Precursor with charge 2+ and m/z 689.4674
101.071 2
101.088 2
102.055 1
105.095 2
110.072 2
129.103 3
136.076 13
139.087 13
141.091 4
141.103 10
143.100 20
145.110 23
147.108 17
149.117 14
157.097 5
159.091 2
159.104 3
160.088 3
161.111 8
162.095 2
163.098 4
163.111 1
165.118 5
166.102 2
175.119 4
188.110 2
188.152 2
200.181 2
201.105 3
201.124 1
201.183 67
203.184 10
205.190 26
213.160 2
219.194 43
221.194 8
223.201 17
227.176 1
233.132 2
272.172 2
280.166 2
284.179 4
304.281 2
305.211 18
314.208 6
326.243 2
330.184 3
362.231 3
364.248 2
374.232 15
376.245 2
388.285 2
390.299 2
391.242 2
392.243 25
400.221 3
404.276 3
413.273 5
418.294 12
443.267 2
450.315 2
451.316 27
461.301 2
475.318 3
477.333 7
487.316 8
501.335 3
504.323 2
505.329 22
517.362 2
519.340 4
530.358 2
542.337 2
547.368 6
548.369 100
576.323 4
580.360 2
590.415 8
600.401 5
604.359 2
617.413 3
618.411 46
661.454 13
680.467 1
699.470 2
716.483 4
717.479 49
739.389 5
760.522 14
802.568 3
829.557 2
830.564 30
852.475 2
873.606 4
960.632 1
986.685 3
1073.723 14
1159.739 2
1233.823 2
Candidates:
  [+304.2054]-SLLVIPK[+304.2054]: 0.98
Modified residues: an iTRAQ 8-plex tag on the N-terminus and an iTRAQ 8-plex tag on K7; Formula: C51[13C]14H116N14[15N]2O15; Monoisotopic mass: 1376.9216 Da; Share of listed intensity explained: 45%; Bond coverage: 6 of 6; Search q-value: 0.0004; Precursor neutral mass: 1376.920 Da; Order not shown by the fragments: none
Peak identities:
ion	m/z
internal-LV	213.160
internal-LL	227.176
intact tag	305.211
internal-LLV	326.243
a1	364.248
b1	392.243
y1	451.316
a2	477.333
b2-H2O	487.316
b2	505.329
y2-H2O	530.358
y2	548.369
a3	590.415
b3-H2O	600.401
b3	618.411
y3	661.454
precursor-H2O++	680.467
b4-H2O	699.470
b4	717.479
y4	760.522
a5	802.568
b5	830.564
y5	873.606
y6	986.685

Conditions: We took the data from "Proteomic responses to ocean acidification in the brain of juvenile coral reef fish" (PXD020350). Sample origin: Acanthochromis polyacanthus. The sample: material: whole brain; time: juvenile, 5 weeks old; extract: protein, tryptic peptides, SCX fractionated; mixed channels: control and elevated CO2 (short-term, long-term, inter-generational) for sensitive and tolerant parental phenotypes. The digestion used trypsin. Data were collected on Q Exactive HF.